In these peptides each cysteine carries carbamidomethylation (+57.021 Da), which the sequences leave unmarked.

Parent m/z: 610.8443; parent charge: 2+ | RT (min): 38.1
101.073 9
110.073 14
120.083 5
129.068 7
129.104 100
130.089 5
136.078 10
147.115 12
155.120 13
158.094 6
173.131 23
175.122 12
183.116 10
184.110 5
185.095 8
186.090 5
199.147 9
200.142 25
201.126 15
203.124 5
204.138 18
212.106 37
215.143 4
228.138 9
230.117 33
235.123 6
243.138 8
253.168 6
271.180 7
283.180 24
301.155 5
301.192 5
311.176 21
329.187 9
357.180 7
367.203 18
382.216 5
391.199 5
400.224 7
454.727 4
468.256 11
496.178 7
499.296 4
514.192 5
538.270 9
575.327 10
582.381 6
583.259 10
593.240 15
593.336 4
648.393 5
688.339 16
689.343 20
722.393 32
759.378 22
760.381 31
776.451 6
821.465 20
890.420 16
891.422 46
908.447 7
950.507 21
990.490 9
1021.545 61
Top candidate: AKAEVLAFSER (99%)
Mods: none | Chemical formula: C54H89N15O17 | Precursor mass error: +14.7 ppm | Matched intensity: 26% | Backbone bonds with an ion: 8 of 10 | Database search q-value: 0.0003 | Residues the ladder does not order: L6-A7, S9-E10
Labelled peaks:
| m/z | ion |
|---|---|
| 120.083 | immonium F |
| 158.094 | y1-NH3 |
| 175.122 | y1 |
| 183.116 | b2-NH3 |
| 200.142 | b2 |
| 253.168 | b3-H2O |
| 271.180 | b3 |
| 382.216 | b4-H2O |
| 391.199 | y3 |
| 400.224 | b4 |
| 499.296 | b5 |
| 538.270 | y4 |
| 575.327 | y10 2+ |
| 722.393 | y6 |
| 821.465 | y7 |
| 950.507 | y8 |
| 1021.545 | y9 |
Looks chimeric with: GATVMAGYTYGK (2+, m/z 609.80): b2 129.068, y1 147.115, y2 204.138, b3 230.117, b4 329.187, y3 367.203, y4 468.256, y6 688.339, y7 759.378, y8 890.420

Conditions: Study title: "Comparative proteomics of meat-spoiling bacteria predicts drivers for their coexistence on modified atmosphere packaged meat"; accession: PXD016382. Experimental condition: material: bacterial cells; medium: meat simulation medium; time: exponential growth phase. The proteins had been digested by trypsin. Instrument: Q Exactive HF-X, HCD.